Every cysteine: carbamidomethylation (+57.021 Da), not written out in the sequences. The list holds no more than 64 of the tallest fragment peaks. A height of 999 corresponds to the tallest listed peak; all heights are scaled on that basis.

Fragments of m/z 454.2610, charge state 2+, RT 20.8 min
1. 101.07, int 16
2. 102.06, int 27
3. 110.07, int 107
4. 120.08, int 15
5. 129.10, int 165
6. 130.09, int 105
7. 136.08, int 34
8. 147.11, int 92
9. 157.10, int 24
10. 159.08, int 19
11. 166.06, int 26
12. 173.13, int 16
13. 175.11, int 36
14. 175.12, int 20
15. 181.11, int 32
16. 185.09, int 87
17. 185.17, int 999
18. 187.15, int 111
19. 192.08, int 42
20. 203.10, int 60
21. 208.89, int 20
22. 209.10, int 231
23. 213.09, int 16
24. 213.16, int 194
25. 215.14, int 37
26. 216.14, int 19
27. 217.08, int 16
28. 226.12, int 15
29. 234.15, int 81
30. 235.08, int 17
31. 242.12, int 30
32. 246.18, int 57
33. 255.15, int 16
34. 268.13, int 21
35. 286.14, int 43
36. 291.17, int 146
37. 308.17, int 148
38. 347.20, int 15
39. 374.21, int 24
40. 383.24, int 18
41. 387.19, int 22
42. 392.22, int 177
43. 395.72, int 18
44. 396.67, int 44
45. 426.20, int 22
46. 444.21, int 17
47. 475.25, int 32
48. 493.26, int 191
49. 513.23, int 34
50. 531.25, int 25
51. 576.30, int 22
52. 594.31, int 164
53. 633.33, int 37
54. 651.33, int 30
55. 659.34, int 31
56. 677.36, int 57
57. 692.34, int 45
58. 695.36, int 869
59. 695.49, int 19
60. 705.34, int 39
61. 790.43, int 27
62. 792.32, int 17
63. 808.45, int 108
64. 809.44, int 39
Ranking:
* VITTTTGSK (0.99)
Calculated mass: 906.5022 Da
Matched intensity: 72%
Bond coverage: 8 of 8
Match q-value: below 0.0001
Precursor neutral mass: 906.507 Da
Order not fixed by the main ion series: none
Interpreted peaks: 147.11 [y1]; 234.15 [y2]; 291.17 [y3]; 392.22 [y4]; 493.26 [y5]; 594.31 [y6]; 695.36 [y7]; 808.45 [y8]; 213.16 [b2]; 129.10 [y1-H2O]; 130.09 [y1-NH3]; 216.14 [y2-H2O]; 374.21 [y4-H2O]; 475.25 [y5-H2O]; 576.30 [y6-H2O]; 677.36 [y7-H2O]; 395.72 [y8-H2O++]; 185.17 [a2]; 159.08 [internal-TG]; 175.11 [internal-TT-CO]; 185.09 [internal-TT-H2O]; 187.15 [internal-IT-CO]; 203.10 [internal-TT]; 215.14 [internal-IT]

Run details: Sample organism: Candida albicans. Sample details: material: isolated mitochondria; extract: FASP trypsin digest. Enzyme used for proteolysis: trypsin. MS2 spectra: HCD, acquired on LTQ Orbitrap Elite.